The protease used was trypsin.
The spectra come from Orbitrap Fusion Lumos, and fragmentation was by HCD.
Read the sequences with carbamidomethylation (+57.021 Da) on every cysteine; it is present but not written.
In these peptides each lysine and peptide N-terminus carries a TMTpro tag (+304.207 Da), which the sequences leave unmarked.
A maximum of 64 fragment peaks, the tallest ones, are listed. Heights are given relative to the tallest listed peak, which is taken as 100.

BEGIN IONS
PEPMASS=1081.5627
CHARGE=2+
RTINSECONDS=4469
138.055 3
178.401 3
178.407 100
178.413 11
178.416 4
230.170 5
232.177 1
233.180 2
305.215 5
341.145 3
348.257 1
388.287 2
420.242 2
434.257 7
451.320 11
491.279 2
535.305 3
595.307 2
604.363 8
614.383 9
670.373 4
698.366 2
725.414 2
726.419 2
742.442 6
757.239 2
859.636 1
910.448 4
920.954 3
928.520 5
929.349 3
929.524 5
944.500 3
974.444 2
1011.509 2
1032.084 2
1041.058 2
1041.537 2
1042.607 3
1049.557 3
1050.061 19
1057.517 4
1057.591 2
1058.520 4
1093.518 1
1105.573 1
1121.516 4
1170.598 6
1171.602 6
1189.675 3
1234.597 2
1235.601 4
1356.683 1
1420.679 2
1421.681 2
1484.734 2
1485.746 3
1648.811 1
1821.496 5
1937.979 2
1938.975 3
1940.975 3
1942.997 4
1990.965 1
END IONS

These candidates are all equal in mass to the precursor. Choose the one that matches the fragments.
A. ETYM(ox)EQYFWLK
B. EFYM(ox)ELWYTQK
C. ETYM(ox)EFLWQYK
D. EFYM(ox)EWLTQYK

C, ETYM(ox)EFLWQYK. Number of matched b and y ions: 5 for A, 2 for B, 11 for C and 5 for D.

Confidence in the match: very high, 99%
Annotated peaks: 451.320: y1 | 614.383: y2 | 434.257: b1 | 742.442: y3 | 1171.602: b7-CH4SO+i | 1170.598: b7-CH4SO | 929.524: y4+i | 928.520: y4 | 305.215: cleaved tag | 1058.520: b6-CH4SO+i | 670.373: a3 | 1057.517: b6-CH4SO | 1121.516: b6 | 910.448: b5-CH4SO | 535.305: b2 | 1485.746: b9-CH4SO+i | 1049.557: prec-CH4SO²⁺ | 1234.597: b7 | 974.444: b5 | 1484.734: b9-CH4SO | 725.414: y3-NH3 | 698.366: b3 | 1421.681: b8+i | 1420.679: b8 | 1093.518: a6 | 1356.683: b8-CH4SO